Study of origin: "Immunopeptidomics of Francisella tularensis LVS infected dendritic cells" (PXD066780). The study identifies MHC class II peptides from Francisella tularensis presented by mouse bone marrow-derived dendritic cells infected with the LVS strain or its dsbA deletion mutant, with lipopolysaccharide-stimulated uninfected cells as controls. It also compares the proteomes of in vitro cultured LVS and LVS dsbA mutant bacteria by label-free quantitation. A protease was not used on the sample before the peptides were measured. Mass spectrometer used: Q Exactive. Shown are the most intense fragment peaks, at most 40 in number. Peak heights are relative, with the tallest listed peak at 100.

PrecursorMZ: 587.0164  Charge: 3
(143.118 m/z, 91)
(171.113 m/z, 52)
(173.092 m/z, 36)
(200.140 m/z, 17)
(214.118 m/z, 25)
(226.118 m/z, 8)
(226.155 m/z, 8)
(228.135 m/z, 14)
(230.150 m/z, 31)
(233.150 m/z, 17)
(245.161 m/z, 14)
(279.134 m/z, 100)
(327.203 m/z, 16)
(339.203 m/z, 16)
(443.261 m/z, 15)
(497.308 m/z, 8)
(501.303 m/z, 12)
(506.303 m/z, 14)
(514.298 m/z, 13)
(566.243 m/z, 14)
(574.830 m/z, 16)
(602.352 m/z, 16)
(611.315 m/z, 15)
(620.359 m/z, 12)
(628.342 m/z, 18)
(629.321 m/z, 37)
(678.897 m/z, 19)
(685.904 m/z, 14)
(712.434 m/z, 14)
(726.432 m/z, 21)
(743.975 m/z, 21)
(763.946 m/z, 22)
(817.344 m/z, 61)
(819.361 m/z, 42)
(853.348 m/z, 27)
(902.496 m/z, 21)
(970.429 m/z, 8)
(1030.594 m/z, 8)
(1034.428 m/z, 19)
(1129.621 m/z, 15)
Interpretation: GIVNLKSPKTTSATKIT
Estimated probability: 90%
Mass error: +1.3 ppm
Bonds covered: 5 of 16
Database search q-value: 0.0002
Protein match: Tissue alpha-L-fucosidase (Fuca1, Q99LJ1)
Protein's organism: Mus musculus
Labelled peaks:
233.150 y2 +IT
620.359 y6
171.113 b2 +GI
497.308 b5 +VNL
712.434 b7 +KS
763.946 b15^2
602.352 y6-H2O
143.118 a2
327.203 internal-IVN
443.261 internal-NLKS